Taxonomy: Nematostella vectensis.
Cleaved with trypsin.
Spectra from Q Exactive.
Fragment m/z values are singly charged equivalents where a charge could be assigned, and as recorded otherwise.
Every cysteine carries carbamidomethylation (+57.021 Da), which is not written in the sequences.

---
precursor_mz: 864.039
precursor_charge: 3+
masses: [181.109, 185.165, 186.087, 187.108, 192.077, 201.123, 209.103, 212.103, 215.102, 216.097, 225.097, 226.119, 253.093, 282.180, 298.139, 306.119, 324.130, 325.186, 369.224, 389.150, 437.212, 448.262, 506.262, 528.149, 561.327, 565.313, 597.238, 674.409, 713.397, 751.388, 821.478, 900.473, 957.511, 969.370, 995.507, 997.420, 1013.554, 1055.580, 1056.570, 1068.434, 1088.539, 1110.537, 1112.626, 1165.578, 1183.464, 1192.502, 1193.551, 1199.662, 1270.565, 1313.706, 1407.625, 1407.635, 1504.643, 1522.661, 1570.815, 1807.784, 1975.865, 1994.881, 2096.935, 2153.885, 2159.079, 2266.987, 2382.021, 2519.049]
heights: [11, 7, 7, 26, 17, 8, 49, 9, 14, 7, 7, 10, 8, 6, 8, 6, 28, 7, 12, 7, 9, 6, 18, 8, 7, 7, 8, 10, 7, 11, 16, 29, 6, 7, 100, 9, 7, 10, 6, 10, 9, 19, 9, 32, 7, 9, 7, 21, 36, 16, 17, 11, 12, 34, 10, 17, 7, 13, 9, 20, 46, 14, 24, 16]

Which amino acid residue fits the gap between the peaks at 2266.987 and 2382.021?
The gap amounts to 115.034; the matching residue is aspartate (D) at residue mass 115.027.

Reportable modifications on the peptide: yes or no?
Yes, it bears deamidation on N10.

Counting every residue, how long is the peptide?
20 residues long.

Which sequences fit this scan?
AHDLCWGEVN[Deamidated]HCDPFWNLYR
Confidence in the match: 0.95
Competing matches: none in contention

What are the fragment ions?
y7 at 995.507, b2 at 209.103, y9 at 1270.565, y11 at 1522.661, b3 at 324.130, internal VN[Deamidated]-CO at 187.108, y18 at 2382.021, y16 at 2153.885, y8 at 1110.537, y10 at 1407.625, y14 at 1807.784, y19 at 2519.049, internal VN[Deamidated] at 215.102, y17 at 2266.987, y11-H2O at 1504.643, a2 at 181.109, y5 at 751.388, y16-H2O(2+) at 1068.434, b4 at 437.212, y15(2+) at 997.420, internal HD at 253.093, b5 at 597.238, internal N[Deamidated]HCD at 528.149, internal HD-CO at 225.097, b8 at 969.370, y15-H2O at 1975.865, b10 at 1183.464, internal DLC at 389.150, y4 at 565.313, b3-H2O at 306.119